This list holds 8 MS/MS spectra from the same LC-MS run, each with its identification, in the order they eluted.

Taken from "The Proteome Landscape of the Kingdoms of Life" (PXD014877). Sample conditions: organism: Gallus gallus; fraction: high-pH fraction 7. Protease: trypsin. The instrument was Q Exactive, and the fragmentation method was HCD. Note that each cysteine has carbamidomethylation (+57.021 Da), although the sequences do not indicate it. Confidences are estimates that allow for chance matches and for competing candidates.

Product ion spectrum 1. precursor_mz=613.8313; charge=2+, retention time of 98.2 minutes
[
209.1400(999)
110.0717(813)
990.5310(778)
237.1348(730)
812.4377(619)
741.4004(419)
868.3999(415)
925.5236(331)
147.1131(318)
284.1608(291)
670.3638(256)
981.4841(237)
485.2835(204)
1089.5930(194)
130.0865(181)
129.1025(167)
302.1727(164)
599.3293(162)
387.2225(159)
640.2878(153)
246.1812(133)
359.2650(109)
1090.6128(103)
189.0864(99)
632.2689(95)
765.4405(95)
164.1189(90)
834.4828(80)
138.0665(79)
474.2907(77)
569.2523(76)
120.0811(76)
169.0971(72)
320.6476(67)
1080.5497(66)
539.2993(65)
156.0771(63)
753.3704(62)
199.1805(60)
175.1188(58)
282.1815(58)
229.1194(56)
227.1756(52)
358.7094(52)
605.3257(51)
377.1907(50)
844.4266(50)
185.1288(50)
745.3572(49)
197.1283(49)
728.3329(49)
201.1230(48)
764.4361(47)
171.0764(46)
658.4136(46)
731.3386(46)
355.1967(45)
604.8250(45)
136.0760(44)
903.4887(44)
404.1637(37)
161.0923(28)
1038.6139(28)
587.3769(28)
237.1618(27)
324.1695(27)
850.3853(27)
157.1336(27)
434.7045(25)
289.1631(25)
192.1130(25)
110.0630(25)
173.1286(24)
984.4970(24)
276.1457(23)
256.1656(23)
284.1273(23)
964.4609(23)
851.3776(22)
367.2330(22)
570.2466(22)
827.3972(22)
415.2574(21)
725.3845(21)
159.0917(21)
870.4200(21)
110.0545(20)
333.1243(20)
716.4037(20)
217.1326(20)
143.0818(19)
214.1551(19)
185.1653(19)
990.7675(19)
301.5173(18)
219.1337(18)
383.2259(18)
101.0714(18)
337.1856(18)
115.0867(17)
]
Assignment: HVSNMALDLVK, probability 0.99
Formula: C53H91N15O16S
Protein match: Serine/threonine-protein kinase Chk2 (CHEK2, A1EAT1)
Fragment matches: {"110.0717": "immonium H", "129.1025": "y1-H2O", "130.0865": "y1-NH3", "147.1131": "y1", "157.1336": "int(AL-CO)", "185.1288": "int(AL)", "201.1230": "int(LD-CO)", "209.1400": "a2", "229.1194": "int(LD)", "237.1348": "b2", "246.1812": "y2", "320.6476": "b6^2", "324.1695": "b3", "333.1243": "int(SNM)", "359.2650": "y3", "377.1907": "b7^2", "404.1637": "int(SNMA)", "434.7045": "b8^2", "474.2907": "y4", "569.2523": "b5", "587.3769": "y5", "604.8250": "precursor-H2O^2", "605.3257": "precursor-NH3^2", "640.2878": "b6", "658.4136": "y6", "753.3704": "b7", "850.3853": "b8-H2O", "851.3776": "b8-NH3", "868.3999": "b8", "903.4887": "y8", "964.4609": "b9-NH3", "981.4841": "b9", "990.5310": "y9", "1080.5497": "b10", "1089.5930": "y10"}

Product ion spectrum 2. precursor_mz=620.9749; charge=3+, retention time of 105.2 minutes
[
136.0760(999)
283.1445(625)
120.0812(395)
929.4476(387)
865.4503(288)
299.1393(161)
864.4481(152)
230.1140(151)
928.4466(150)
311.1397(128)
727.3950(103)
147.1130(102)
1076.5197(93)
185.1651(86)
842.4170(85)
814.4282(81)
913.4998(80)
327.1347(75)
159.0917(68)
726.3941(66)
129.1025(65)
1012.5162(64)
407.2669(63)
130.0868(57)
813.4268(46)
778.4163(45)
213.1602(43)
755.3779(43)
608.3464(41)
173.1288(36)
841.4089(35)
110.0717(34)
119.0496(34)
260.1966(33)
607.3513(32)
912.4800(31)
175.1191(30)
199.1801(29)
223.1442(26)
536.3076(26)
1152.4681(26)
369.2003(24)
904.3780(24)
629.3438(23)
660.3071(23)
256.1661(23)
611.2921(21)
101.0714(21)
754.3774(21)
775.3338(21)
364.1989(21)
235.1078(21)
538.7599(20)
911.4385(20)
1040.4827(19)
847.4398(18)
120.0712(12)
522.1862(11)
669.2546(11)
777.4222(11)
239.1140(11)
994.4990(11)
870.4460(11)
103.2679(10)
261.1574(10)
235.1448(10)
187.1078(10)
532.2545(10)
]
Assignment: VIAALLQTM(ox)EDQDNQR, probability 0.90
Formula: C76H129N23O29S
Protein match: Importin-5 (IPO5, A0A8V0XP15)
Fragment matches: {"101.0714": "immonium Q", "175.1191": "y1", "185.1651": "a2", "213.1602": "b2", "660.3071": "y5", "775.3338": "y6", "904.3780": "y7", "1152.4681": "y9"}

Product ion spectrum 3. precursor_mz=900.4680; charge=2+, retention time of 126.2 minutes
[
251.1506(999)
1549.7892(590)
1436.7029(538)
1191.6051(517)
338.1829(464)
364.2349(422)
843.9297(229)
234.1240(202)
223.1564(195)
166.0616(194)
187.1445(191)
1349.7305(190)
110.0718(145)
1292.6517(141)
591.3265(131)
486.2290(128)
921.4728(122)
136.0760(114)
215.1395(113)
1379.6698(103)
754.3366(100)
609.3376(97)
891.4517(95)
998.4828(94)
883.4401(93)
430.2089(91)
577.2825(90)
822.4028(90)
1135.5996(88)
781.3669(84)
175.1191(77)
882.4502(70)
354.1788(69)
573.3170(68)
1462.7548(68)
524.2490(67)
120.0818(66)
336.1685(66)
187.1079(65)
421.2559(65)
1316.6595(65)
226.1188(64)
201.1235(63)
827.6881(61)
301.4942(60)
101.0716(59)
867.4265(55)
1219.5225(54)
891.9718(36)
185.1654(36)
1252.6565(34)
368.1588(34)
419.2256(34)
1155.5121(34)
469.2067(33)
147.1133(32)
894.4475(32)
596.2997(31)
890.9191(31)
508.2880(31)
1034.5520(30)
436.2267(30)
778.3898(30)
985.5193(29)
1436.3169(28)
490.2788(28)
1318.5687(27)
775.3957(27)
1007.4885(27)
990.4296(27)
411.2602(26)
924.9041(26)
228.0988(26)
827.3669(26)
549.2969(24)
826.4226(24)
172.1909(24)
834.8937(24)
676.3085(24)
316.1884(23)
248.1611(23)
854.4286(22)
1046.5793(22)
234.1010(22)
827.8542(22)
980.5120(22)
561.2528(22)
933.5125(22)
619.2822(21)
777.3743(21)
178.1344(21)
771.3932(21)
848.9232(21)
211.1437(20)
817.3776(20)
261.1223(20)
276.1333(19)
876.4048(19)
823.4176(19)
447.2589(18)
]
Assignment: LHLGSTPNLLTEADYR, probability 0.99
Formula: C79H126N22O26
Fragment matches: {"110.0718": "immonium H", "136.0760": "immonium Y", "175.1191": "y1", "187.1445": "int(LT-CO)", "215.1395": "int(LT)", "223.1564": "a2", "251.1506": "b2", "338.1829": "y2", "364.2349": "b3", "421.2559": "b4", "490.2788": "b5-H2O", "508.2880": "b5", "524.2490": "y4", "591.3265": "b6-H2O", "596.2997": "y10^2", "609.3376": "b6", "754.3366": "y6", "775.3957": "y14^2", "843.9297": "y15^2", "867.4265": "y7", "933.5125": "b9", "980.5120": "y8", "1191.6051": "y10", "1292.6517": "y11", "1379.6698": "y12", "1436.7029": "y13", "1462.7548": "b14", "1549.7892": "y14"}

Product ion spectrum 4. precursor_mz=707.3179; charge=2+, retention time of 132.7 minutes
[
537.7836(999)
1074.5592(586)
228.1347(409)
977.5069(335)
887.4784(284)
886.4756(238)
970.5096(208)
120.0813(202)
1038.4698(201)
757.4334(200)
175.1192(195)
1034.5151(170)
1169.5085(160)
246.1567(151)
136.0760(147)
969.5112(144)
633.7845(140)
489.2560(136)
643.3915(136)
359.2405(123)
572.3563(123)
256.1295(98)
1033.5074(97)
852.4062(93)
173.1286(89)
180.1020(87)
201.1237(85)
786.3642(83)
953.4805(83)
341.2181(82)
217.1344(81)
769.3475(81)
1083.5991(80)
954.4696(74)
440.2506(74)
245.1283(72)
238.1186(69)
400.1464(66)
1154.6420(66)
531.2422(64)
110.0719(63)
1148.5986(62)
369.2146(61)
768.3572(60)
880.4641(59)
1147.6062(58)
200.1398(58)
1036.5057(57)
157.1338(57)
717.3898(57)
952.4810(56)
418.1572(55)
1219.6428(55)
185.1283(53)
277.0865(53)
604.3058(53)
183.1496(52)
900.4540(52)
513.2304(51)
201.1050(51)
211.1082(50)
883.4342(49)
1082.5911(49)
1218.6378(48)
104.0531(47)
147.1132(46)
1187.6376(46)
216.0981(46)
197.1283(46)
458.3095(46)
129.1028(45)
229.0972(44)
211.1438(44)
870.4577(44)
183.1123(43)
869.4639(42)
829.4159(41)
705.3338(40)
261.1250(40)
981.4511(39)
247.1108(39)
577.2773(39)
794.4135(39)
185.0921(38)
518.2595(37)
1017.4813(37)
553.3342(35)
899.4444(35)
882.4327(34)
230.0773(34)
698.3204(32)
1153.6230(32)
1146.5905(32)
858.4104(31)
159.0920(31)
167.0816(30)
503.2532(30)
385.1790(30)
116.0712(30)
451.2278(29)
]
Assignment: FPMGEFQLCER, probability 0.90
Formula: C62H92N16O18S2
Protein match: Zinc finger CCCH-type containing 7B (A0A8V0YJ04)
Fragment matches: {"104.0531": "immonium M", "120.0813": "immonium F", "175.1192": "y1", "217.1344": "a2", "245.1283": "b2", "577.2773": "y4", "633.7845": "y10^2", "698.3204": "precursor-H2O^2", "705.3338": "y5", "852.4062": "y6", "981.4511": "y7", "1038.4698": "y8", "1169.5085": "y9"}

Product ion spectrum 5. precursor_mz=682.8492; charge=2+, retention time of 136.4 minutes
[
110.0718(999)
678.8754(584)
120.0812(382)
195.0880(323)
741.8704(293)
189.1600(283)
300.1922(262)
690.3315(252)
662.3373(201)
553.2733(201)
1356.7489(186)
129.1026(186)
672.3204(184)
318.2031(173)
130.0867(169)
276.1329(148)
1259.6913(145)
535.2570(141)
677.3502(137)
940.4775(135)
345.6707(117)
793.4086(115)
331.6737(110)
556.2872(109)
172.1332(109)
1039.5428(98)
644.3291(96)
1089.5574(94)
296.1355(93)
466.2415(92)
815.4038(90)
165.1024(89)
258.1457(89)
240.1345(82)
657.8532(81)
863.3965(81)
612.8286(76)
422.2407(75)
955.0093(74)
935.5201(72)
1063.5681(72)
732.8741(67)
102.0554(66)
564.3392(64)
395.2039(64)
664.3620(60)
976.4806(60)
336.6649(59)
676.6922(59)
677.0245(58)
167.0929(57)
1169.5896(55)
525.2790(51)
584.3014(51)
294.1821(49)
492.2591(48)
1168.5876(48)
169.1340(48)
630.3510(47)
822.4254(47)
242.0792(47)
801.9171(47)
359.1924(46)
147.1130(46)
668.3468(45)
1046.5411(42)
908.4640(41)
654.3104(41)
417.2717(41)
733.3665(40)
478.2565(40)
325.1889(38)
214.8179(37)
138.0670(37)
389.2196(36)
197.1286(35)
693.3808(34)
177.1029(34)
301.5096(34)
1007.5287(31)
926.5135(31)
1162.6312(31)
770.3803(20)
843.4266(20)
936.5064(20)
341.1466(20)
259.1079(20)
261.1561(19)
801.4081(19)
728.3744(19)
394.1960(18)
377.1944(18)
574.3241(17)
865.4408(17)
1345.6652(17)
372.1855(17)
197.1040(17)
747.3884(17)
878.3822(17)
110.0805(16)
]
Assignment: FQLLCEALENK, probability 0.90
Formula: C60H97N15O19S
Protein match: Prolyl 3-hydroxylase OGFOD1 (OGFOD1, F1NBM0)
Fragment matches: {"102.0554": "immonium E", "120.0812": "immonium F", "129.1026": "y1-H2O", "130.0867": "y1-NH3", "147.1130": "y1", "259.1079": "b2-NH3", "261.1561": "y2", "276.1329": "b2", "389.2196": "b3", "574.3241": "y5", "644.3291": "b5-H2O", "662.3373": "b5", "863.3965": "y7", "976.4806": "y8", "1089.5574": "y9"}

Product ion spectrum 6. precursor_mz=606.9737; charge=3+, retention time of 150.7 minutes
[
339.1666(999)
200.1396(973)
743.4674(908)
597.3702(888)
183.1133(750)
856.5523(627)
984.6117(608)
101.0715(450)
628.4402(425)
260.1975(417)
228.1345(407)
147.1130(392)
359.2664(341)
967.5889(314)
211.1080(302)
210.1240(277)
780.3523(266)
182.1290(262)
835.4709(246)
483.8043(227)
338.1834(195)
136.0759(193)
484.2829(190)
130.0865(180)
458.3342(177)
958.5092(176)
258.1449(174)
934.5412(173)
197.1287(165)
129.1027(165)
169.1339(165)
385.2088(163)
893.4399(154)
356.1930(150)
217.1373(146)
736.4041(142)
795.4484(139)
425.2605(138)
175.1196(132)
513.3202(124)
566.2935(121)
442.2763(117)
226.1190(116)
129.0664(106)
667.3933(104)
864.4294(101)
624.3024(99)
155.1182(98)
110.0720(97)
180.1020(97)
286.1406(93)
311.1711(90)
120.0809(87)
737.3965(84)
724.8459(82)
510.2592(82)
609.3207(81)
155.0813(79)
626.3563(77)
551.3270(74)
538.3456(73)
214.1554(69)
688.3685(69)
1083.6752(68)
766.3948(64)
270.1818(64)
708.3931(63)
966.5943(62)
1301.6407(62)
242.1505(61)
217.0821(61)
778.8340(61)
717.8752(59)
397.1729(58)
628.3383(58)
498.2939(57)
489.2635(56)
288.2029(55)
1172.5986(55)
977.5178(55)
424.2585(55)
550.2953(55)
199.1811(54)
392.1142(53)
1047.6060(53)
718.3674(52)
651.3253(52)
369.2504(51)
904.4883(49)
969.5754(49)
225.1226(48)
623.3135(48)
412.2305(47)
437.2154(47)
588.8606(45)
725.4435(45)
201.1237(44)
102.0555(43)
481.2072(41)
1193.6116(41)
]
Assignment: SGLLM(ox)EDVYQELHLR, probability 0.90
Formula: C79H127N21O26S
Protein match: Fatty acid synthase (FASN, P12276)
Fragment matches: {"101.0715": "immonium Q", "102.0555": "immonium E", "110.0720": "immonium H", "136.0759": "immonium Y", "175.1196": "y1", "258.1449": "b3", "288.2029": "y2", "425.2605": "y3", "538.3456": "y4", "651.3253": "y10^2", "667.3933": "y5", "724.8459": "y11^2", "795.4484": "y6", "958.5092": "y7", "1172.5986": "y9", "1301.6407": "y10"}
Likely co-fragmented peptide: QVQIDGLVVLK (2+, m/z 606.37): y1 147.1130, b2 228.1345, y2 260.1975, b3 356.1930, y3 359.2664, y4 458.3342, y6 628.4402, y7 743.4674, y8 856.5523, y9 984.6117, y10 1083.6752

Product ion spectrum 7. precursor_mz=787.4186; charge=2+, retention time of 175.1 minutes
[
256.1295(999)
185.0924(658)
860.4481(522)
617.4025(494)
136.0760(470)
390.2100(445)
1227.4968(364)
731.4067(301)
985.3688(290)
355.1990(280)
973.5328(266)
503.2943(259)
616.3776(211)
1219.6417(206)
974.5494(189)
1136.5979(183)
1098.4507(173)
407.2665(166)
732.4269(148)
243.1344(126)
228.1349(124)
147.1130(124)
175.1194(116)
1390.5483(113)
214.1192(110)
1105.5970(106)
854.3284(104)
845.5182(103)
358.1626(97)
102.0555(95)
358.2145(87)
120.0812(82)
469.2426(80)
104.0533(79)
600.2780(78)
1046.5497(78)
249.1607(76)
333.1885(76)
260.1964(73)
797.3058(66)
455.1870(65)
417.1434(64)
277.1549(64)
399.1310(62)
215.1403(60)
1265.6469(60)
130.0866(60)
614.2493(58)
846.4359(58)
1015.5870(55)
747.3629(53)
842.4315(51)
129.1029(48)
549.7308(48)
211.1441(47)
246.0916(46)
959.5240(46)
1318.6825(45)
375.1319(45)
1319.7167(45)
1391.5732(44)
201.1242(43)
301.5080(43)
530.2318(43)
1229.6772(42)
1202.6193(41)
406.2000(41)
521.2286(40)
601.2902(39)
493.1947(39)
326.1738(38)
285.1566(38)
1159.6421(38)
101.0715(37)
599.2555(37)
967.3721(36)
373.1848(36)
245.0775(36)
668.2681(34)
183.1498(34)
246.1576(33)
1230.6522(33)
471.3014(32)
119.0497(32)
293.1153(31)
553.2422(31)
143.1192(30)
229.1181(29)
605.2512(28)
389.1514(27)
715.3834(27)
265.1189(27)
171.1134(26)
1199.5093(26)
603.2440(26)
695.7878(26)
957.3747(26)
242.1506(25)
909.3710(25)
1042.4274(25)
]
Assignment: (ac)-AAAVNMELDPIFLK, probability 0.99
Formula: C72H116N16O21S
Protein match: Integrator complex subunit 12 (INTS12, A0A8V0XXG2)
Fragment matches: {"102.0555": "immonium E", "104.0533": "immonium M", "120.0812": "immonium F", "129.1029": "y1-H2O", "130.0866": "y1-NH3", "147.1130": "y1", "185.0924": "b2", "228.1349": "a3", "242.1506": "int(AAV)", "256.1295": "b3", "260.1964": "y2", "285.1566": "int(AVN)", "326.1738": "int(LDP)", "355.1990": "b4", "358.1626": "int(ELD)", "358.2145": "int(PIF)", "375.1319": "int(NME)", "407.2665": "y3", "469.2426": "b5", "600.2780": "b6", "617.4025": "y5", "732.4269": "y6", "845.5182": "y7", "974.5494": "y8", "1105.5970": "y9", "1202.6193": "y10-NH3", "1219.6417": "y10"}
Likely co-fragmented peptide: GQTEHDEGMLEYLEDLIGSAR (3+, m/z 788.36): y1 175.1194, y2 246.1576, y3 333.1885, y4 390.2100, y5 503.2943, y6 616.3776, b6 668.2681, y7 731.4067, b7 797.3058, b8 854.3284, y8 860.4481, y9 973.5328, b9 985.3688, b10 1098.4507, y10 1136.5979, b11 1227.4968, y11 1265.6469

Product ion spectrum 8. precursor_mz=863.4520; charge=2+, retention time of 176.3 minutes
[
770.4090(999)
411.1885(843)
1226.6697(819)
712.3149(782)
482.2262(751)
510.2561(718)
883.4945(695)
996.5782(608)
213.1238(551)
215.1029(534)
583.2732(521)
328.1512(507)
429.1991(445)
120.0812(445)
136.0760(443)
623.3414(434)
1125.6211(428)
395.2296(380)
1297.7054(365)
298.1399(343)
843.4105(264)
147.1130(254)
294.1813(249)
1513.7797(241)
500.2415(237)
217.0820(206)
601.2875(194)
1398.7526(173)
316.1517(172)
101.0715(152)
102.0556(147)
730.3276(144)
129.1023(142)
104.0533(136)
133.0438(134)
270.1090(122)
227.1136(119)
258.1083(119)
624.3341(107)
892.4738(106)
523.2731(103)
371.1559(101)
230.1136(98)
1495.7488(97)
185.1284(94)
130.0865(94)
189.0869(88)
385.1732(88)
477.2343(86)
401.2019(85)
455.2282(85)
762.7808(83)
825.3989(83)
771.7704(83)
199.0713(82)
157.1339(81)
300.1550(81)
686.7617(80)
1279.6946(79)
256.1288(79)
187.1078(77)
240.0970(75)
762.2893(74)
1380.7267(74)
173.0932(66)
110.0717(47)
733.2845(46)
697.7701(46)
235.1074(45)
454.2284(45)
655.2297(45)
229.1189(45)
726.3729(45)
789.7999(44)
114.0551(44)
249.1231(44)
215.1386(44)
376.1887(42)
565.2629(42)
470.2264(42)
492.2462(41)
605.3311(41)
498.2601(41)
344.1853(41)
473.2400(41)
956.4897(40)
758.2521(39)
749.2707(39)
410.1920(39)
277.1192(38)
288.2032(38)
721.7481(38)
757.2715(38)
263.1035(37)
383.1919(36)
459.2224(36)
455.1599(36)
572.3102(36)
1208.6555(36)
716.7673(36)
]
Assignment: (ac)-AVDTATELLFLDTFK, probability 0.99
Formula: C80H124N16O26
Protein match: Vir like m6A methyltransferase associated (VIRMA, A0A1D5PLG6)
Fragment matches: {"102.0556": "immonium E", "114.0551": "b1", "120.0812": "immonium F", "129.1023": "y1-H2O", "130.0865": "y1-NH3", "147.1130": "y1", "173.0932": "int(TA)", "185.1284": "a2", "187.1078": "int(VD-CO)", "189.0869": "int(DT-CO)", "199.0713": "int(DT-H2O)", "213.1238": "b2", "215.1029": "int(VD)", "217.0820": "int(DT)", "229.1189": "int(LD)", "249.1231": "int(TF)", "294.1813": "y2", "298.1399": "int(VDT-H2O)", "300.1550": "a3", "316.1517": "int(VDT)", "328.1512": "b3", "376.1887": "int(FLD)", "395.2296": "y3", "401.2019": "a4", "411.1885": "b4-H2O", "429.1991": "b4", "477.2343": "int(FLDT)", "482.2262": "b5-H2O", "492.2462": "y4-H2O", "510.2561": "y4", "583.2732": "b6-H2O", "601.2875": "b6", "605.3311": "y5-H2O", "623.3414": "y5", "712.3149": "b7-H2O", "730.3276": "b7", "770.4090": "y6", "825.3989": "b8-H2O", "843.4105": "b8", "883.4945": "y7", "956.4897": "b9", "996.5782": "y8", "1125.6211": "y9", "1208.6555": "y10-H2O", "1226.6697": "y10", "1279.6946": "y11-H2O", "1297.7054": "y11", "1398.7526": "y12", "1513.7797": "y13"}